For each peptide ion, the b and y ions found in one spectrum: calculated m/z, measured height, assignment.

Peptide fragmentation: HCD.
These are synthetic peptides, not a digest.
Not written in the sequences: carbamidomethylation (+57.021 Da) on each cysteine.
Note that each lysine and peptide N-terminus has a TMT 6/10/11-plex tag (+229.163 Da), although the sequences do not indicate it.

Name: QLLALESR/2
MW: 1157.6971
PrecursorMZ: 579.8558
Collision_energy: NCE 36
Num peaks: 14
175.1190 270 y(1)
262.1510 999 y(2)
358.2288 390 b(1)
391.1936 20 y(3)
471.3128 340 b(2)
504.2776 30 y(4)
575.3148 120 y(5)
584.3969 420 b(3)
655.4340 699 b(4)
688.3988 170 y(6)
768.5181 340 b(5)
801.4828 270 y(7)
897.5607 430 b(6)
984.5927 100 b(7)

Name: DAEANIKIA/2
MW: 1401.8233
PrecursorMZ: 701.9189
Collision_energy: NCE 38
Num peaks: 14
345.1971 819 b(1)
416.2343 360 b(2)
545.2769 709 b(3)
560.3969 430 y(3)
600.8531 739 b(7)^2+
616.3140 440 b(4)
657.3951 160 b(8)^2+
673.4810 140 y(4)
730.3569 999 b(5)
787.5239 100 y(5)
843.4410 380 b(6)
858.5610 110 y(6)
987.6036 60 y(7)
1058.6407 90 y(8)

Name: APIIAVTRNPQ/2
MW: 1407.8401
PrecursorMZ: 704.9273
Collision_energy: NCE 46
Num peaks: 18
147.0764 250 y(1)
244.1292 749 y(2)
301.2073 999 b(1)
358.1721 60 y(3)
398.2601 230 b(2)
511.3441 709 b(3)
514.2732 80 y(4)
526.3449 50 b(8)^2+
615.3209 110 y(5)
624.4282 659 b(4)
695.4653 619 b(5)
714.3893 90 y(6)
785.4265 210 y(7)
794.5338 130 b(6)
895.5814 50 b(7)
898.5105 160 y(8)
1011.5945 80 y(9)
1108.6473 280 y(10)